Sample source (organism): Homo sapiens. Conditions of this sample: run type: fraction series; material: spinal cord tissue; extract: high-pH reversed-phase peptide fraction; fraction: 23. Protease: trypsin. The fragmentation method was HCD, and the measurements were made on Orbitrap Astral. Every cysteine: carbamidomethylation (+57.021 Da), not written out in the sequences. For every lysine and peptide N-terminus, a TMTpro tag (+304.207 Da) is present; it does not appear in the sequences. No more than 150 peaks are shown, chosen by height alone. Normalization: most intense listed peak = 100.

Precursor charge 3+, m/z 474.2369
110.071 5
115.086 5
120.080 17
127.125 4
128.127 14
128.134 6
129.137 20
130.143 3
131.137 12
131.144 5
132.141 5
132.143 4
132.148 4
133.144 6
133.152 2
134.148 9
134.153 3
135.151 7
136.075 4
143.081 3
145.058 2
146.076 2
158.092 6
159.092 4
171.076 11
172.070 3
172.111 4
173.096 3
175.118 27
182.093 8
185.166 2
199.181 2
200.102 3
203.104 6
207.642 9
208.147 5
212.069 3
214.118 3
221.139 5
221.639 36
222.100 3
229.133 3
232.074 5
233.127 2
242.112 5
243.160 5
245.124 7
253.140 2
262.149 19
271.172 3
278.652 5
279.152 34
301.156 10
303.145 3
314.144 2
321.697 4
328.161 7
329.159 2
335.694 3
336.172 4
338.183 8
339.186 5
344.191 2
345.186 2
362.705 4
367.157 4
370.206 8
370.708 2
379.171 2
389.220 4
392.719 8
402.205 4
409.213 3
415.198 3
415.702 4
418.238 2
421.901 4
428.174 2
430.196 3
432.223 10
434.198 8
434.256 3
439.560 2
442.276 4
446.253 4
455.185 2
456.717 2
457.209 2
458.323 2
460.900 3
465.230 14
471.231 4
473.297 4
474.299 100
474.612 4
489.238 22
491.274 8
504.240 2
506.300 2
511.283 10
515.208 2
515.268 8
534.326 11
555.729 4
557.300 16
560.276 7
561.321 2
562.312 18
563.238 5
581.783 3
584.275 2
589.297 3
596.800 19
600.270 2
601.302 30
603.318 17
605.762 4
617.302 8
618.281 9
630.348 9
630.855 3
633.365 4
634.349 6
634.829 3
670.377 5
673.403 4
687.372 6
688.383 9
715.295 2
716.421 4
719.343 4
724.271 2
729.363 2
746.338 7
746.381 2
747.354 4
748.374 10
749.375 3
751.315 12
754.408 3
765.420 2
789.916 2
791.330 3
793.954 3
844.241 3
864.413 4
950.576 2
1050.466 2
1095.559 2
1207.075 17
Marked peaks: y1 175.12, y2 262.15, y4 434.20, y5 563.24, y7 751.32, y8 864.41, b1 442.28, b1++ 221.64, b2 557.30, b2++ 279.15, b3 670.38, b3++ 335.69, y1-NH3 158.09, y2-NH3 245.12, y7-H2O++ 367.16, b4-H2O++ 370.21, immonium H 110.07, tag reporter 127.13, tag reporter 128.13, tag reporter 128.13, tag reporter 129.14, tag reporter 130.14, tag reporter 131.14, tag reporter 131.14, tag reporter 132.14, tag reporter 132.14, tag reporter 132.15, tag reporter 133.14, tag reporter 133.15, tag reporter 134.15, tag reporter 134.15, tag reporter 135.15, b4-H2O++ isotope 370.71
Candidates:
  HDLSTEGDSR, probability 0.99
Calculated mass: 1419.6915 Da | Precursor error: -1.8 ppm | Intensity explained: 31% | Bond coverage: 7 of 9 | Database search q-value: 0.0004 | Source protein: Protein AHNAK2 (AHNAK2, Q8IVF2) | Protein positions: 5125-5134 | Taxon: Homo sapiens | Observed mass: 1419.689 Da | Order not fixed by the main ion series: S4-T5, G7-D8